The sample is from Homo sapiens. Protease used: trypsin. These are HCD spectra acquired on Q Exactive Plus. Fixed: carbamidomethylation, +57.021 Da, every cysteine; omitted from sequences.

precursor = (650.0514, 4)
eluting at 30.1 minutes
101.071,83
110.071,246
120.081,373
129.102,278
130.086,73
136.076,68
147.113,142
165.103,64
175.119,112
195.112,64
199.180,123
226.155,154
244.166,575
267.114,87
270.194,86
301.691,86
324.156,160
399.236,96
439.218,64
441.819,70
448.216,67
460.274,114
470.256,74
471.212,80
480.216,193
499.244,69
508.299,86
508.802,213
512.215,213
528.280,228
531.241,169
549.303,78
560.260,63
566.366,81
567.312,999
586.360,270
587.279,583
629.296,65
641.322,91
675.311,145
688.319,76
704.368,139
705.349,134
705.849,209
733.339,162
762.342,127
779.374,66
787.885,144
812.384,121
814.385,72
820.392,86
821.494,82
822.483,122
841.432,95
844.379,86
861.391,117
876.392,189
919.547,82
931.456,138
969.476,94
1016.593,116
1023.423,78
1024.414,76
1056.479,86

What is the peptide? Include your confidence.
RLEEM[+15.9949]SNM[+15.9949]FQSSGVQHHPPEPK
Match confidence: 0.99

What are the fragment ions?
567.31 → y5
244.17 → y2
120.08 → immonium F
129.10 → y1-H2O
110.07 → immonium H
528.28 → b4
512.22 → b8 2+
705.85 → y13-NH3 2+
876.39 → b7
324.16 → internal PPE
226.16 → y2-H2O
675.31 → b5
787.89 → y14 2+
147.11 → y1
704.37 → y6
705.35 → y13-H2O 2+
762.34 → b6
812.38 → b7-CH4SO
861.39 → y15 2+
399.24 → b3
841.43 → y7
969.48 → y8
641.32 → y12-H2O 2+
270.19 → b2
101.07 → immonium Q
1023.42 → b8
549.30 → y5-H2O
470.26 → y4
130.09 → y1-NH3
779.37 → y14-NH3 2+
195.11 → internal PP

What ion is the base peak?
m/z 567.312 is identified as y5, representing the last 5 residues (PPEPK), charge 1+.